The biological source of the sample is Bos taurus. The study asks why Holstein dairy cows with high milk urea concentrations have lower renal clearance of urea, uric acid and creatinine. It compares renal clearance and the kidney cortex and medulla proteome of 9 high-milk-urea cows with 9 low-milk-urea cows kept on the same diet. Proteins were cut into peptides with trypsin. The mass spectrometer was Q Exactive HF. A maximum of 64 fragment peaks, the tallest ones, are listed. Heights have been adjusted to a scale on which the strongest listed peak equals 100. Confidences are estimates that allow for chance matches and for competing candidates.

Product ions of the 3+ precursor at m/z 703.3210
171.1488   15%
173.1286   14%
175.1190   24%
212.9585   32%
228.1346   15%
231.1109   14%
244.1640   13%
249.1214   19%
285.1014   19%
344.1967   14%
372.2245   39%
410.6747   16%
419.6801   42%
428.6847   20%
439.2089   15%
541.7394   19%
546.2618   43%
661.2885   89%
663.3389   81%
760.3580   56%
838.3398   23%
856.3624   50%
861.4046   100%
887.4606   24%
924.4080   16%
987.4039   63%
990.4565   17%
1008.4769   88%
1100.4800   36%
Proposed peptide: M[+15.9949]HSPQTSAMLFTVDNEAGR
P(correct): 99%
Mods: oxidation on M1
Elemental formula: C87H138N26O31S2
Monoisotopic mass: 2106.9463 Da
Matched intensity: 69%
Backbone bonds with an ion: 9 of 18
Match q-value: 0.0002
Measured neutral mass: 2106.941 Da
Peak assignments: 175.12: y1 +R; 546.26: y5; 661.29: y6 +D; 760.36: y7 +V; 861.40: y8 +T; 1008.48: y9 +F; 285.10: b2 +M[+15.9949]H; 856.36: b8; 428.68: b8++; 987.40: b9 +M; 1100.48: b10 +L; 990.46: y9-H2O; 419.68: b8-H2O++; 541.74: b10-H2O++; 231.11: internal FT-H2O; 249.12: internal FT